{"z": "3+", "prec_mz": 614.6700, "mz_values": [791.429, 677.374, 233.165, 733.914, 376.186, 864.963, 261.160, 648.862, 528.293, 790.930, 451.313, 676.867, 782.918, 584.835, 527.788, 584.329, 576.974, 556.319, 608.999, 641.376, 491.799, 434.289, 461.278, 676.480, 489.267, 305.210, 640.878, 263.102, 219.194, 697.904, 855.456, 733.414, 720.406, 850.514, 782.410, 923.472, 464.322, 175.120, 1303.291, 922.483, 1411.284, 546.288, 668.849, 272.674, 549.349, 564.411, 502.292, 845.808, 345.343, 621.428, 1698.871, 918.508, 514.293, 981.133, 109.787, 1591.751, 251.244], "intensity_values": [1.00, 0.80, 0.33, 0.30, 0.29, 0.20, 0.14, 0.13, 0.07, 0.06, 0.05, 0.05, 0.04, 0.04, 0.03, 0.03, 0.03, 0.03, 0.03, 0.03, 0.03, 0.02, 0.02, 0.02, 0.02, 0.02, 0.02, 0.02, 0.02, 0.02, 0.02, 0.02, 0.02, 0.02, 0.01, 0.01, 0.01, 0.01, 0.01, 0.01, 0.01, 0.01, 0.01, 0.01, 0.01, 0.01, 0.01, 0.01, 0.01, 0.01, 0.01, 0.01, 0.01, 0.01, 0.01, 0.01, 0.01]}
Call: LFDLGANEDFIK[iTRAQ8plex]R, 99%
Elemental formula: C77[13C]7H132N21[15N]O24 | Monoisotopic mass: 1840.9990 Da | Error: -5.9 ppm | Intensity explained: 83% | From protein: Clathrin heavy chain (CHC, B7G4Y3) | Location: 806-818 | Organism: Phaeodactylum tricornutum | Stretches of unproven order: A6-N7, F10-K12
Annotated peaks:
175.120  y1+
233.165  a2+
261.160  b2+
263.102  FD internal
305.210  tag ion
376.186  b3+
434.289  y4++
461.278  a4+
489.267  b4+
491.799  y5++
546.288  b5+
556.319  y6++
576.974  y12+++
608.999  p-NH3+++
648.862  y8++
677.374  y9++
733.914  y10++
782.918  y11-NH3++
791.429  y11++
864.963  y12++

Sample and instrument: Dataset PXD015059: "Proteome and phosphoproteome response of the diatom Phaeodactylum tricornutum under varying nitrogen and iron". The sample material stems from Phaeodactylum tricornutum. Experimental condition: material: cells. The digesting enzyme was trypsin. Mass spectrometer: LTQ Orbitrap Velos.